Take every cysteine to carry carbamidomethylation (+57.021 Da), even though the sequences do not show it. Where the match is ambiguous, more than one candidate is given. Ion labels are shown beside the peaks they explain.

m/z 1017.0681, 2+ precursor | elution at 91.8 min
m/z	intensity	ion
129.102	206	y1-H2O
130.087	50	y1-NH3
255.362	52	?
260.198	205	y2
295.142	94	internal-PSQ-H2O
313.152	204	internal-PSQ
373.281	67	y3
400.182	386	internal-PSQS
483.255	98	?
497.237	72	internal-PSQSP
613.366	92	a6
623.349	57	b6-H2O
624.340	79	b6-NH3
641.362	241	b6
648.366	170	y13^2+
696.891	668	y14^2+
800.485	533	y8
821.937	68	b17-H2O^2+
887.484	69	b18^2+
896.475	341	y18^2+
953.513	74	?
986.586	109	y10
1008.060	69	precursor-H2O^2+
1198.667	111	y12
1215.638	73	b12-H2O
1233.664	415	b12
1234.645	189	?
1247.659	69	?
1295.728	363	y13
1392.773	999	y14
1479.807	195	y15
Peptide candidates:
1) KLPSQSPPPDSVPASTALIK - fairly confident, 90%
PTMs: none; Calculated monoisotopic mass: 2032.1205 Da; Precursor error: +0.6 ppm; Matched intensity: 92%; Bonds covered: 9 of 19; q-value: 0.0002; Residues the ladder does not order: K1-L2, P3-Q5, P9-D10, S11-V12, P13-A17, I19-K20

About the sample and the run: Enzyme: trypsin. The mass spectrometer was Q Exactive.